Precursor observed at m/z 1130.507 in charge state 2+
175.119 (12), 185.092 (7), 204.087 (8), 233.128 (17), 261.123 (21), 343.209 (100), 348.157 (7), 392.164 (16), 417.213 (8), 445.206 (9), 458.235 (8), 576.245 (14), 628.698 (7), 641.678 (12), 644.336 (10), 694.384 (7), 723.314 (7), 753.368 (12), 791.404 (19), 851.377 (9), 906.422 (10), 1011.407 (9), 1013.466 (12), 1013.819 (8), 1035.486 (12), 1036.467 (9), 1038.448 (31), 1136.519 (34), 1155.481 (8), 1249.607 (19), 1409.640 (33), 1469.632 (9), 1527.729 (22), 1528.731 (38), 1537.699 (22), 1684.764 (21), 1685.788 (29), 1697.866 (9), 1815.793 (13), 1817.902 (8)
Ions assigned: [(175.12, "y1"), (343.21, "y3"), (458.24, "y4"), (644.34, "y6"), (791.40, "y7"), (906.42, "y8"), (1035.49, "y9"), (1136.52, "y10"), (1249.61, "y11"), (1409.64, "y12"), (1537.70, "y13"), (1684.76, "y14"), (1815.79, "y15"), (185.09, "b2"), (445.21, "b4"), (576.25, "b5"), (723.31, "b6"), (851.38, "b7"), (1011.41, "b8"), (417.21, "a4"), (233.13, "internal-PY-CO"), (261.12, "internal-PY"), (348.16, "internal-SPY"), (392.16, "internal-PYM")]
Candidate sequences:
#1 PSPYMFQC(cam)ITEDFSVDPAR | 0.99
PTMs: carbamidomethylation on C8
Monoisotopic mass: 2258.9976 Da
Intensity explained: 66%
Bond coverage: 14 of 18
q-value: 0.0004
Observed mass: 2258.999 Da

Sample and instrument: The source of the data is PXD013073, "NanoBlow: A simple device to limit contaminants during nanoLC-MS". The material is from Mus musculus. Sample details: material: brain tryptic digest; dose: 100 ng peptide injected. Protein cleavage by trypsin. Data were collected with HCD fragmentation on Q Exactive.